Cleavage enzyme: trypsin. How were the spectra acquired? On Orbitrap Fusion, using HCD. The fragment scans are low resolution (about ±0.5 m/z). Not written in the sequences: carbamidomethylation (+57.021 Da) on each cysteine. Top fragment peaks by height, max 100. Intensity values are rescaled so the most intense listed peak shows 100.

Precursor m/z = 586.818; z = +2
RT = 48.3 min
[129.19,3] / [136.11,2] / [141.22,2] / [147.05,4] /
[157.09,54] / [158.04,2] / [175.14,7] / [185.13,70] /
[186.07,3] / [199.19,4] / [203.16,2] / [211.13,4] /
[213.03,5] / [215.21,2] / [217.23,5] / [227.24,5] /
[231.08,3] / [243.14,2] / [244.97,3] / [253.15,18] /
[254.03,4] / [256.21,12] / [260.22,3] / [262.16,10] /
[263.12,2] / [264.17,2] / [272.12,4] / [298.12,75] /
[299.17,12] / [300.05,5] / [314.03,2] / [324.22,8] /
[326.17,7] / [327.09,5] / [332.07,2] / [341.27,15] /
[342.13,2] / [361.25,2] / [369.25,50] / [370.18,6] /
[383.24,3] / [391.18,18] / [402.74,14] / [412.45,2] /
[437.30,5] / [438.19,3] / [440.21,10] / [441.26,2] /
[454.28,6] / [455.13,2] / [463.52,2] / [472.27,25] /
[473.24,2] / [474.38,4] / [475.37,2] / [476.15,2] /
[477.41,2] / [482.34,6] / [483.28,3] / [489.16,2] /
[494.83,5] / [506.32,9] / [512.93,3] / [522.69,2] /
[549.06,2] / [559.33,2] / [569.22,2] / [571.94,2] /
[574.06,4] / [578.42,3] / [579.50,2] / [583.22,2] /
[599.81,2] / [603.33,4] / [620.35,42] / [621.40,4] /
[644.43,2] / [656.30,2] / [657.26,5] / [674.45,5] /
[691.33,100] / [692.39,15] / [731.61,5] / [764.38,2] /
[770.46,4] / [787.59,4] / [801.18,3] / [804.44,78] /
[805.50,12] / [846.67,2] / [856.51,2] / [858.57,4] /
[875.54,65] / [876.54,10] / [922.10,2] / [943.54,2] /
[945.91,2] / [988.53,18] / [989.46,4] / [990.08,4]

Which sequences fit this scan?
ALLAIANDESR, 99%

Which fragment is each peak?
175.14: y1, 262.16: y2, 391.18: y3, 506.32: y4, 620.35: y5, 691.33: y6, 804.44: y7, 402.74: y7++, 875.54: y8, 988.53: y9, 185.13: b2, 298.12: b3, 369.25: b4, 482.34: b5, 603.33: y5-NH3, 764.38: b8-H2O, 341.27: a4, 157.09: a2 or y1-H2O, 370.18: b4 isotope, 483.28: b5 isotope, 621.40: y5 isotope, 692.39: y6 isotope, 805.50: y7 isotope, 876.54: y8 isotope, 989.46: y9 isotope

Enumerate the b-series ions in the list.
b2, b3, b4 and b5.

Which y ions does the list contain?
y1, y2, y3, y4, y5, y6, y7, y8 and y9.